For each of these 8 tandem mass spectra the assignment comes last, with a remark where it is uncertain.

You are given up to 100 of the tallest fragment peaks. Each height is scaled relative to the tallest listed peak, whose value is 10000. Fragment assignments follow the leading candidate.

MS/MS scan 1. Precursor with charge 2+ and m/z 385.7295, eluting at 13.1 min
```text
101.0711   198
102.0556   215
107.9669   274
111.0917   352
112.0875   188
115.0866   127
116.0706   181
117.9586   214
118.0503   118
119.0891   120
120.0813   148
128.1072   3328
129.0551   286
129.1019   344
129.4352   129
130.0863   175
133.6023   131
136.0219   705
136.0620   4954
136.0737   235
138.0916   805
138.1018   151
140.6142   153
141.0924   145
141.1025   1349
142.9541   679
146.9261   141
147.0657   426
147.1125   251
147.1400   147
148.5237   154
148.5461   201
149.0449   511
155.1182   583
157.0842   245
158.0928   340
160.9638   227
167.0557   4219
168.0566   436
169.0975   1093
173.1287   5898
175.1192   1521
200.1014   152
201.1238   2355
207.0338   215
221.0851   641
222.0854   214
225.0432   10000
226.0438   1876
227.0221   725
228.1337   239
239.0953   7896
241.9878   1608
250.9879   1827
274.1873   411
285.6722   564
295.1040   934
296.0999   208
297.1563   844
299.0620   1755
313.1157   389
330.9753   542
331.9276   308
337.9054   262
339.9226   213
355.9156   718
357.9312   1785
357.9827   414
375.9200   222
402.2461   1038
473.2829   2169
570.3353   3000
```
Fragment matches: 175.1192 is y1, 402.2461 is y3, 473.2829 is y4, 570.3353 is y5, 285.6722 is y5^2, 201.1238 is b2, 158.0928 is y1-NH3, 173.1287 is a2, 112.0875 is R-NH3 immonium
Best candidate: TVPANIR
Assignment confidence: possible, 50%
Lower-ranked matches: VTPAQVR [unlikely, 10%]
The evidence is split between these peptides.
Observed mass: 769.444 Da

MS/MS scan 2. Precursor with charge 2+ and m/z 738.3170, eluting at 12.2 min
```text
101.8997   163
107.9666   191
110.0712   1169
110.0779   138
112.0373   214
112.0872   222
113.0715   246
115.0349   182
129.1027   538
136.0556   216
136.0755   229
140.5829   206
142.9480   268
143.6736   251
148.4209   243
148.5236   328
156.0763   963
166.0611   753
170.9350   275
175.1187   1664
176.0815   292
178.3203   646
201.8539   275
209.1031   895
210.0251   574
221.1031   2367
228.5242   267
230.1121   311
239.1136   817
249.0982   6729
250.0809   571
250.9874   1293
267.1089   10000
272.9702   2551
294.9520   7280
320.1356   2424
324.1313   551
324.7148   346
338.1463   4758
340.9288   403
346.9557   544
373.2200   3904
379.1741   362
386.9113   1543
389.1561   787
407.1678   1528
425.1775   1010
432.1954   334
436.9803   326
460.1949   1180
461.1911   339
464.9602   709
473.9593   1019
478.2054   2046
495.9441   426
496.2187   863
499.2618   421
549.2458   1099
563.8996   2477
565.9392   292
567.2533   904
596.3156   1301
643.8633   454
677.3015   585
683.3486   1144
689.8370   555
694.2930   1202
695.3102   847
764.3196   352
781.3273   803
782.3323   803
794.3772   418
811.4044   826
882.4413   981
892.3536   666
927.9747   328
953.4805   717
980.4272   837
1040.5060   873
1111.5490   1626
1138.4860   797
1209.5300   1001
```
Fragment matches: 175.1187 is y1, 373.2200 is y3, 694.2930 is y6, 781.3273 is y7, 980.4272 is y9, 1138.4860 is y11, 1209.5300 is y12, 267.1089 is b2, 338.1463 is b3, 425.1775 is b4, 496.2187 is b5, 567.2533 is b6, 695.3102 is b7, 782.3323 is b8, 499.2618 is y5-H3PO4, 596.3156 is y6-H3PO4, 683.3486 is y7-H3PO4, 811.4044 is y8-H3PO4, 892.3536 is y8-NH3, 882.4413 is y9-H3PO4, 953.4805 is y10-H3PO4, 1040.5060 is y11-H3PO4, 1111.5490 is y12-H3PO4, 249.0982 is b2-H2O, 320.1356 is b3-H2O, 407.1678 is b4-H2O, 478.2054 is b5-H2O, 549.2458 is b6-H2O, 677.3015 is b7-H2O, 460.1949 is b10-NH3^2, 239.1136 is a2, 209.1031 is int HA, 230.1121 is int ASA, 110.0712 is H immonium, 112.0872 is R-NH3 immonium
Best candidate: EHASAAQSPGS[Phospho]PTR
Assignment confidence: confident, 98%
Lower-ranked matches: n/a
Modified residues: phosphorylation on S11; Calculated mass: 1474.6202 Da; Taxon: Xenopus laevis; Observed mass: 1474.619 Da; Stretches of unproven order: E1-H2, P9-S11, P12-T13

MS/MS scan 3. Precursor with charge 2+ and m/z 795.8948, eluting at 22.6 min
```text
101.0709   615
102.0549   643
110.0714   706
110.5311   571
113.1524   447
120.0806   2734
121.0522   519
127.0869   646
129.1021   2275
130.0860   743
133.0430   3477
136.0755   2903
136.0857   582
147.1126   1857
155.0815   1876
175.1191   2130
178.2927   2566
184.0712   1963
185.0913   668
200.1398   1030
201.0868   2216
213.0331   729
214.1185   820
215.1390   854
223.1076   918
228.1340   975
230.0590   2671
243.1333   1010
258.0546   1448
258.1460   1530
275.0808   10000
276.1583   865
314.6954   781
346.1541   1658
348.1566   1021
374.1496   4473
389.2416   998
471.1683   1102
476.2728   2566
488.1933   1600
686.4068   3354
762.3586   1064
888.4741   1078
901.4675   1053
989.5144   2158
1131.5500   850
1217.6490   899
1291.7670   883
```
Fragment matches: 147.1126 is y1, 276.1583 is y2, 389.2416 is y3, 476.2728 is y4, 686.4068 is y6, 888.4741 is y8, 989.5144 is y9, 275.0808 is b2, 374.1496 is b3, 488.1933 is b4, 129.1021 is y1-H2O, 130.0860 is y1-NH3, 258.1460 is y2-H2O, 258.0546 is b2-NH3, 471.1683 is b4-NH3, 133.0430 is a1, 346.1541 is a3, 200.1398 is int NI-CO, 214.1185 is int NV, 215.1390 is int IT, 228.1340 is int NI, 243.1333 is int LE, 102.0549 is E immonium
Best candidate: C[Carbamidomethyl]NVNITSDPLSLEK selected as M+1
Assignment confidence: confident, 99%
Lower-ranked matches: n/a
Modified residues: carbamidomethylation on C1; Calculated mass: 1588.7767 Da; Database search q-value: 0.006; Taxon: Xenopus laevis; Observed mass: 1589.775 Da (M+1 peak); Stretches of unproven order: C1-N2, S7-D8, P9-L10

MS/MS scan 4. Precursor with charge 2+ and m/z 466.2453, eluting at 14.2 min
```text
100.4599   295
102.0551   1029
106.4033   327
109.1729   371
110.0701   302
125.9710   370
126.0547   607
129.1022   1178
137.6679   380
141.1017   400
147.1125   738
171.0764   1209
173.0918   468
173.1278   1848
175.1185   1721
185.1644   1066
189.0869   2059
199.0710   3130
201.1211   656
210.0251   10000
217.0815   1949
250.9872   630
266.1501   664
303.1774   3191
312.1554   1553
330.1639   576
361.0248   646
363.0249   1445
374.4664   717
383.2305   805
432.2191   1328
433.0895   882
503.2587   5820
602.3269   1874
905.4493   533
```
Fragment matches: 175.1185 is y1, 303.1774 is y2, 432.2191 is y3, 503.2587 is y4, 602.3269 is y5, 217.0815 is b2, 330.1639 is b3, 199.0710 is b2-H2O, 312.1554 is b3-H2O, 102.0551 is a1, 189.0869 is a2, 173.1278 is int SL-CO, 201.1211 is int SL
Best candidate: ESLVAEQR
Assignment confidence: confident, 99%
Lower-ranked matches: n/a
Modified residues: none; Calculated mass: 930.4771 Da; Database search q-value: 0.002; Observed mass: 930.476 Da; Stretches of unproven order: E1-S2

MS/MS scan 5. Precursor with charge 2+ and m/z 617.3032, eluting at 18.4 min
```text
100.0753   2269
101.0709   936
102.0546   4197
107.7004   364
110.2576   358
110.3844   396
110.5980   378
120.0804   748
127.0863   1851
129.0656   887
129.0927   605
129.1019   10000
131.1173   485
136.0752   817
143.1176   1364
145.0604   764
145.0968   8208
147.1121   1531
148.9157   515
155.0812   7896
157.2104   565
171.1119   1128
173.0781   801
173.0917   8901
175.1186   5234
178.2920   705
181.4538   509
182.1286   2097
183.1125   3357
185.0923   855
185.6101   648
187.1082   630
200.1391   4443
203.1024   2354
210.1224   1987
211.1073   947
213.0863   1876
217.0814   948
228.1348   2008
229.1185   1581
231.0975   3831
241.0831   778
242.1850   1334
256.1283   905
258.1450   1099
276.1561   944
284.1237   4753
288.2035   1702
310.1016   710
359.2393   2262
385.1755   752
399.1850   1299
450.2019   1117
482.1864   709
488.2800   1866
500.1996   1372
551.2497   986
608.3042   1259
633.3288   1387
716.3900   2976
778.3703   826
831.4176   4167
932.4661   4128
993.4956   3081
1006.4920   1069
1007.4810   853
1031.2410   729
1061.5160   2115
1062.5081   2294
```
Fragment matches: 175.1186 is y1, 288.2035 is y2, 359.2393 is y3, 488.2800 is y4, 716.3900 is y6, 831.4176 is y7, 932.4661 is y8, 1061.5160 is y9, 173.0917 is b2, 155.0812 is b2-H2O, 284.1237 is b3-H2O, 500.1996 is b5-H2O, 145.0968 is a2, 203.1024 is int TE-CO, 211.1073 is int VE-H2O, 213.0863 is int TE-H2O, 217.0814 is int TD, 229.1185 is int VE, 231.0975 is int TE, 102.0546 is E immonium
Best candidate: ATETDVEEALR
Assignment confidence: confident, 99%
Lower-ranked matches: n/a
Modified residues: none; Calculated mass: 1232.5885 Da; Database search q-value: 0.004; Taxon: Xenopus laevis; Observed mass: 1232.592 Da; Stretches of unproven order: A1-T2, V6-E7

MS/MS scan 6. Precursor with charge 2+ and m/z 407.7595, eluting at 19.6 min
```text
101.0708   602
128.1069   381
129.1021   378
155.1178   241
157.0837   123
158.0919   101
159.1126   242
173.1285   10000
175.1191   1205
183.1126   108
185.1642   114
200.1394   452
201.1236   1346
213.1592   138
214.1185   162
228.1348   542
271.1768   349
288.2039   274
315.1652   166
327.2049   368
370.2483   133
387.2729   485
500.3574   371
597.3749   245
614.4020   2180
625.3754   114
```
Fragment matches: 175.1191 is y1, 288.2039 is y2, 387.2729 is y3, 500.3574 is y4, 614.4020 is y5, 201.1236 is b2, 315.1652 is b3, 158.0919 is y1-NH3, 271.1768 is y2-NH3, 370.2483 is y3-NH3, 597.3749 is y5-NH3, 183.1126 is b2-H2O, 173.1285 is a2, 185.1642 is int LV-CO, 200.1394 is int NL-CO, 213.1592 is int LV, 214.1185 is int VN, 228.1348 is int NL, 327.2049 is int VNL
Best candidate: TVNLVIR
Assignment confidence: confident, 99%
Lower-ranked matches: n/a
Modified residues: none; Calculated mass: 813.5072 Da; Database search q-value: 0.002; Observed mass: 813.504 Da; Stretches of unproven order: T1-V2

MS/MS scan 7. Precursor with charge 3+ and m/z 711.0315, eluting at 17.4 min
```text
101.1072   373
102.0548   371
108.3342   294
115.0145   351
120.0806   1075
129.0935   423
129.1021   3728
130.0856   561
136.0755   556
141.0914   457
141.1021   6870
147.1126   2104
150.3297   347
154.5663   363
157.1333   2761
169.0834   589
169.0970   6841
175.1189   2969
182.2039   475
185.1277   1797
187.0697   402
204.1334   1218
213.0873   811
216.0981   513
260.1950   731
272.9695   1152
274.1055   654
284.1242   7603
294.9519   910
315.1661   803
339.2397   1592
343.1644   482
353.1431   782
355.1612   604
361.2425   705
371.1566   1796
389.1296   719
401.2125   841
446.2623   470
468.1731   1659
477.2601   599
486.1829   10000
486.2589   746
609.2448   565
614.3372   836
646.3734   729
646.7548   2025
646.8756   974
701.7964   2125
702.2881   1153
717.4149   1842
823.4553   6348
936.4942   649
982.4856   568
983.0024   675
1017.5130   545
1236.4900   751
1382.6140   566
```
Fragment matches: 175.1189 is y1, 401.2125 is y3, 614.3372 is y5, 477.2601 is y8^2, 646.3734 is y11^2, 717.4149 is y13^2, 823.4553 is y15^2, 1017.5130 is y19^2, 169.0970 is b2, 284.1242 is b3, 371.1566 is b4, 486.1829 is b5, 936.4942 is y8-NH3, 353.1431 is b4-H2O, 468.1731 is b5-H2O, 141.1021 is a2, 187.0697 is int AD, 213.0873 is int DP, 274.1055 is int ADS, 339.2397 is int PLK, 355.1612 is int PDAA, 389.1296 is int ADSD, 101.1072 is K immonium, 102.0548 is E immonium, 646.8756 is y11^2 iso1
Best candidate: PADSDPDAAPLKPLEGRPER
Assignment confidence: confident, 99%
Lower-ranked matches: n/a
Modified residues: none; Calculated mass: 2130.0705 Da; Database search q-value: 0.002; Observed mass: 2130.073 Da; Stretches of unproven order: P6-D7, P10-K12, P13-E15, G16-R17, P18-E19

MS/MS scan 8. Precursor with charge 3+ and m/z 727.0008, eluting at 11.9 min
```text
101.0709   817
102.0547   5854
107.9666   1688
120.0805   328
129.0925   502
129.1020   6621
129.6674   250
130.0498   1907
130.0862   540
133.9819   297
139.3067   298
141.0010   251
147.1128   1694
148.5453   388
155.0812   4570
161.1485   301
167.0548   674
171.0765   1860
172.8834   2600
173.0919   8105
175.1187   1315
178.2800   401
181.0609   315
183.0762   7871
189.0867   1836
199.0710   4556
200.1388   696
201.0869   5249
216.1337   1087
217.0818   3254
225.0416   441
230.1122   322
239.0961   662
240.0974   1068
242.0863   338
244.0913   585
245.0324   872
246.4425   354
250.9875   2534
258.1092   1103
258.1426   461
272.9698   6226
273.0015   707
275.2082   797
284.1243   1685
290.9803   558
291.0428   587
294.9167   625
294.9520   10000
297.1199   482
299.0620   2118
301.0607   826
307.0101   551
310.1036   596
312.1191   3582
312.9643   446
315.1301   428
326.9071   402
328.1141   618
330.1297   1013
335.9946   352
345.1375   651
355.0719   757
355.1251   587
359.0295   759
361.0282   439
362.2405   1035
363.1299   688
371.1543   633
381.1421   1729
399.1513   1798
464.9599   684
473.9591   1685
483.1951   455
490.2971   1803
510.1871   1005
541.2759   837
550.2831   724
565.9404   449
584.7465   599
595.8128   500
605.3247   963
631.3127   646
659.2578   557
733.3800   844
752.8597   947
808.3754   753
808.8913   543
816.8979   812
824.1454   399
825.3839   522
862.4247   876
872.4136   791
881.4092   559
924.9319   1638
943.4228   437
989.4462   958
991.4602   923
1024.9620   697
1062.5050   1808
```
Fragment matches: 147.1128 is y1, 275.2082 is y2, 362.2405 is y3, 490.2971 is y4, 605.3247 is y5, 733.3800 is y6, 862.4247 is y7, 991.4602 is y8, 1062.5050 is y9, 595.8128 is y10^2, 631.3127 is y11^2, 752.8597 is y13^2, 816.8979 is y14^2, 881.4092 is y15^2, 924.9319 is y16^2, 989.4462 is y17^2, 1024.9620 is y18^2, 201.0869 is b2, 330.1297 is b3, 129.1020 is y1-H2O, 130.0862 is y1-NH3, 808.3754 is y14-NH3^2, 872.4136 is y15-H2O^2, 183.0762 is b2-H2O, 312.1191 is b3-H2O, 399.1513 is b4-H2O, 102.0547 is a1, 173.0919 is a2, 297.1199 is int ENA-H2O, 315.1301 is int ENA, 345.1375 is int SEQ, 101.0709 is Q immonium
Best candidate: EAESEQENAKAEEQDQSKK selected as M+1
Assignment confidence: confident, 99%
Lower-ranked matches: n/a
Modified residues: none; Calculated mass: 2176.9720 Da; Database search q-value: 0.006; Observed mass: 2177.981 Da (M+1 peak); Stretches of unproven order: E7-N8

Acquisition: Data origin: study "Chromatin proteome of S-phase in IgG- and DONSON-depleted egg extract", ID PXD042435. The sample was sourced from Xenopus laevis. Digestion enzyme: trypsin. Measured on Orbitrap Fusion Lumos.